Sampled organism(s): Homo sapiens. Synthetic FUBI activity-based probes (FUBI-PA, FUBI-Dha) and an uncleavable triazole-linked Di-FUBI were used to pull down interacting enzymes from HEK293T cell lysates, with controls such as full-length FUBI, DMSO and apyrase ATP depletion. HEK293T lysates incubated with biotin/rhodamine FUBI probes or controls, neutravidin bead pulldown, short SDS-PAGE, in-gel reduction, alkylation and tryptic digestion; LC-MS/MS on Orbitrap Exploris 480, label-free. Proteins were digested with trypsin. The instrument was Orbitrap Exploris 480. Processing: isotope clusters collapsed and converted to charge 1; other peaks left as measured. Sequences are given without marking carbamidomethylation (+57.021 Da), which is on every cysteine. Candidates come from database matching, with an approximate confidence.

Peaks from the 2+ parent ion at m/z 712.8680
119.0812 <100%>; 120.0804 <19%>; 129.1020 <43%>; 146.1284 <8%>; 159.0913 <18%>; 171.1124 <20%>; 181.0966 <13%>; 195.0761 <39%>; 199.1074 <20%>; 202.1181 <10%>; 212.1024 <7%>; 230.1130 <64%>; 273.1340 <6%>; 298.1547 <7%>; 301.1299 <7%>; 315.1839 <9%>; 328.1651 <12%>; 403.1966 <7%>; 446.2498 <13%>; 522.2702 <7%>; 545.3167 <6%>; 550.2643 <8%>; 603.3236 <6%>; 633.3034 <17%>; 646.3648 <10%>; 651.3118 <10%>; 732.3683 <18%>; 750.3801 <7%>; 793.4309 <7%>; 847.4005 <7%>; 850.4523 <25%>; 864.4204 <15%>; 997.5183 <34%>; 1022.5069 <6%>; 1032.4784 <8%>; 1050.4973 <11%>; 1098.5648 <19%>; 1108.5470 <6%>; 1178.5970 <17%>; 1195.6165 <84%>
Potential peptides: not identified
Precursor neutral mass: 1423.721 Da